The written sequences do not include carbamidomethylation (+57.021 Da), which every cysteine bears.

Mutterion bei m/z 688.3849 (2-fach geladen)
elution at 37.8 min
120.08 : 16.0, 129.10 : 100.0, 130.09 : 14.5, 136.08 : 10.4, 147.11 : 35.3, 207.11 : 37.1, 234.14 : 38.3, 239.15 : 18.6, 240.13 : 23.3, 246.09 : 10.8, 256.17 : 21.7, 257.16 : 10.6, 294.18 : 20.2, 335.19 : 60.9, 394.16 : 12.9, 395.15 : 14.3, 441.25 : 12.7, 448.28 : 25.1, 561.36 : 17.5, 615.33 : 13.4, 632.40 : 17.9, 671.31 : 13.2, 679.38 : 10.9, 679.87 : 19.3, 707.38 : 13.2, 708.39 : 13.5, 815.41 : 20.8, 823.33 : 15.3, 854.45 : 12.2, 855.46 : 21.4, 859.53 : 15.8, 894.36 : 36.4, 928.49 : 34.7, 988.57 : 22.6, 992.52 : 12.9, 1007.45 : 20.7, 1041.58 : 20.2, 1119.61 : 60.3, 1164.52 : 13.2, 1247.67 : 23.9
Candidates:
#1 KQMENLALITSK | 99%
Modified residues: none
Calculated monoisotopic mass: 1374.7541 Da
Backbone bonds with an ion: 10 of 11
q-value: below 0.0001
From protein: Periplasmic cytochrome c (SMUL_2524, A0AA86ANS4)
Neutral mass: 1374.755 Da
Order taken from the database: N5-L6
Identified fragments: y1 147.11 | y2 234.14 | y3 335.19 | y4 448.28 | y5 561.36 | y6 632.40 | y8 859.53 | y9 988.57 | y10 1119.61 | y11 1247.67 | b2 257.16 | b7 815.41 | b8 928.49 | b9 1041.58 | b11++ 615.33 | y1-H2O 129.10 | y1-NH3 130.09 | b2-H2O 239.15 | b2-NH3 240.13 | parent-H2O++ 679.38 | parent-NH3++ 679.87

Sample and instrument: The study covers Sulfurospirillum multivorans and Sulfurospirillum cavolei NBRC 109482. Conditions of this sample: material: cells; extract: crude extract, short SDS gel cleanup. Protease for the digest: trypsin. Which instrument and fragmentation? Orbitrap Fusion and HCD.